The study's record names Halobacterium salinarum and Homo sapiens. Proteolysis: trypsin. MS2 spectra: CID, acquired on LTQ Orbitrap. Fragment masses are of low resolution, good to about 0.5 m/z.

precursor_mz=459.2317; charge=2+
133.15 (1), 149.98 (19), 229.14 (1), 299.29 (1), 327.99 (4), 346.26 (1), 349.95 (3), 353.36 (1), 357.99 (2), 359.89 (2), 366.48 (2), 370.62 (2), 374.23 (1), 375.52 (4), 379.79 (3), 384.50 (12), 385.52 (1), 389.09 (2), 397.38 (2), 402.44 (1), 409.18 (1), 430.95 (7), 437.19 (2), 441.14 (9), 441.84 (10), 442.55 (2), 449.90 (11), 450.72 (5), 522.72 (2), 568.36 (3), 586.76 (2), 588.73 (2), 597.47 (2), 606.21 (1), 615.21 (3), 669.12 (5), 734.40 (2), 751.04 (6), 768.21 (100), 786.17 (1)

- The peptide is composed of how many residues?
  Its length is 8 residues.

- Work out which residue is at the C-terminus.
  M, that is, methionine.

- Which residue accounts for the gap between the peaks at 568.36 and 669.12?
  The observed gap, 100.76, agrees with the residue mass of threonine (T), 101.05.

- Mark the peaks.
  - y1, 149.98
- y3, 349.95
- parent-H2O(2+), 449.90
- b5, 568.36
- b6, 669.12
- b7-NH3, 751.04
- b7, 768.21

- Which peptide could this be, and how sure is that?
  1. WPLGNTVM (85%)
2. other (15%)